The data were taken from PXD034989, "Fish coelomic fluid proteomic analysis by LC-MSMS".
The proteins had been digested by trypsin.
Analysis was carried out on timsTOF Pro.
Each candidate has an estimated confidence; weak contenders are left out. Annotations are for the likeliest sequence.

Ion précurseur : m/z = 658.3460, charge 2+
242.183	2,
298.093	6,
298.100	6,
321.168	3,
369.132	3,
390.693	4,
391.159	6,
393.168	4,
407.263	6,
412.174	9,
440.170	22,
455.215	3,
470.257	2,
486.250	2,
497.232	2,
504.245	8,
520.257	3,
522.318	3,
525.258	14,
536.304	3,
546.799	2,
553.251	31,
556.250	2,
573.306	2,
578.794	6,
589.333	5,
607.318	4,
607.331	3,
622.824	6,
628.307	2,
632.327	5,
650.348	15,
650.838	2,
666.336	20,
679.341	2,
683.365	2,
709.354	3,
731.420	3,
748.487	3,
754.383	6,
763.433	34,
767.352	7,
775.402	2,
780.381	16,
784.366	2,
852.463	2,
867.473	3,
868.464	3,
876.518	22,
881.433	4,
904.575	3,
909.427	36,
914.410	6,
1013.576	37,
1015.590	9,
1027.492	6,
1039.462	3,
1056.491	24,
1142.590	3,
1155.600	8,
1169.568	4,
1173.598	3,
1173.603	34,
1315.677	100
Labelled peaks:
407.26  y3
536.30  y4
650.35  y5
763.43  y6
876.52  y7
1013.58  y8
1173.60  y9
622.82  y10^2+
440.17  b4
553.25  b5
666.34  b6
780.38  b7
390.69  b7^2+
909.43  b8
455.22  b8^2+
1056.49  b9
1169.57  b10
242.18  y2-H2O
1155.60  y9-H2O
578.79  y9-NH3^2+
1039.46  b9-NH3
412.17  a4
525.26  a5
1315.68  prec
369.13  internal AC[Carbamidomethyl]H
391.16  internal NEF
470.26  internal LLNE
504.25  internal LNEF
Sequence: AAC[Carbamidomethyl]HLLNEFIK (high)
Calculated monoisotopic mass: 1314.6754 Da | Error: +1.5 ppm | Explained intensity: 79% | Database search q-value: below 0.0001 | Stretches of unproven order: none